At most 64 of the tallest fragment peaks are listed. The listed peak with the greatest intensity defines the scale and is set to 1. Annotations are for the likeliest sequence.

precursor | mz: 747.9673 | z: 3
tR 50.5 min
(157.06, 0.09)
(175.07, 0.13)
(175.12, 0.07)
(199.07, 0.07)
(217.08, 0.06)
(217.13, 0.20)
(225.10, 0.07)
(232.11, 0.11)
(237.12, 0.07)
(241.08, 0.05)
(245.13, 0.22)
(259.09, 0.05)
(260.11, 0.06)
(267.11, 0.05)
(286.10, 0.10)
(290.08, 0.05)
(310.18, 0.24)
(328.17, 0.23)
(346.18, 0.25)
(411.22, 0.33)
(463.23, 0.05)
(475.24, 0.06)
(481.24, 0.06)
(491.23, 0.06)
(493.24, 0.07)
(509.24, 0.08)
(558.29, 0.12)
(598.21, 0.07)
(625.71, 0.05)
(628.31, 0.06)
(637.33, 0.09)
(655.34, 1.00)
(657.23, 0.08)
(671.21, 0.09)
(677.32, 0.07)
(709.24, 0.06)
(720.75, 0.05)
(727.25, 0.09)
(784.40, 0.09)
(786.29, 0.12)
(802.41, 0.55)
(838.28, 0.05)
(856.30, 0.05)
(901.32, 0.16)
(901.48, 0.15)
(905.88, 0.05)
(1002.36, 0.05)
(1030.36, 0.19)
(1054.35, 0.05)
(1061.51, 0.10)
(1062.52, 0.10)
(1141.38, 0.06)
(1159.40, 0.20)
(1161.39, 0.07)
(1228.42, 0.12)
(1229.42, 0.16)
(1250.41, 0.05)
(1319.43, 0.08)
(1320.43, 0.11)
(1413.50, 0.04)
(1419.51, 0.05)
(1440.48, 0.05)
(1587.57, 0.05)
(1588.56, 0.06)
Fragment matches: none made
Top hit: none found
Precursor neutral mass: 2240.880 Da

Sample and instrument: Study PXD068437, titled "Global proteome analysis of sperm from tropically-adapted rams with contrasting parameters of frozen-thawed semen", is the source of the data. The material is from Ovis aries. Label-free shotgun proteomics of sperm from tropically adapted hair rams classified as high or low semen freezability based on the loss of post-thaw motility. Each ram contributed two pooled sperm samples, from odd- and even-numbered collection days, each run in technical duplicate. The aim was to find proteins linked to sperm cryotolerance. Sample conditions: strain: hair sheep. Peptides were generated by digestion with trypsin. The mass spectrometer was Q Exactive Plus.